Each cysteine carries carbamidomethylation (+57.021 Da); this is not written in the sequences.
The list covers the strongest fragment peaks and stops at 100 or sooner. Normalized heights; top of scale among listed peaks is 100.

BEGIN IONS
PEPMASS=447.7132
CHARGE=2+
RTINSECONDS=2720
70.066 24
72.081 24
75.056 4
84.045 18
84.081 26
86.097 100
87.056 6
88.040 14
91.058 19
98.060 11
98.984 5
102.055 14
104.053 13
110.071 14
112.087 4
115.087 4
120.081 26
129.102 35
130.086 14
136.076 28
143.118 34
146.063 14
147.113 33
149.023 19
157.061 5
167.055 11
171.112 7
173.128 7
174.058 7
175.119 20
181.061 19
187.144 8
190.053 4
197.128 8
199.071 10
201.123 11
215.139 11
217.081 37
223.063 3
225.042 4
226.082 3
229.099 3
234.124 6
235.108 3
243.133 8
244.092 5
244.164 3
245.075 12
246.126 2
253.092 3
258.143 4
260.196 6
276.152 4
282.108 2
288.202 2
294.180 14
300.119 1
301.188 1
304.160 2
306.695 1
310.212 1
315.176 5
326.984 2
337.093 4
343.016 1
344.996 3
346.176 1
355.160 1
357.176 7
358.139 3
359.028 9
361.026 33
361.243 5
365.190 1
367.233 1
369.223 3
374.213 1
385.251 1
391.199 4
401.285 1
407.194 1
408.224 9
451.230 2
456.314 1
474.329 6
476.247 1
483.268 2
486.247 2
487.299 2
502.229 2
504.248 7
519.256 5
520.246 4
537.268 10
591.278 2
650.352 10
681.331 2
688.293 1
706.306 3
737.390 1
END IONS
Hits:
1. DELENFK 98%
Calculated mass: 893.4131 Da | Explained intensity: 44% | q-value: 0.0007 | Organism: Schistosoma mansoni | Measured neutral mass: 893.412 Da | Stretches of unproven order: D1-E2
Marked peaks: 147.113 y1, 294.180 y2, 408.224 y3, 537.268 y4, 650.352 y5, 245.075 b2, 129.102 y1-18, 130.086 y1-17, 391.199 y3-17, 519.256 y4-18, 520.246 y4-17, 88.040 a1, 217.081 a2, 357.176 internal LEN, 504.248 internal LENF, 84.045 E-18 immonium, 84.081 K-17 immonium, 86.097 L/I immonium, 87.056 N immonium, 102.055 E immonium, 120.081 F immonium

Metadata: The material is from Schistosoma mansoni. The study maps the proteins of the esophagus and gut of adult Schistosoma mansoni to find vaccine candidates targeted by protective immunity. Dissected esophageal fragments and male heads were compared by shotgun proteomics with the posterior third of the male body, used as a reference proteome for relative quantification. Peptides were produced with trypsin as the protease.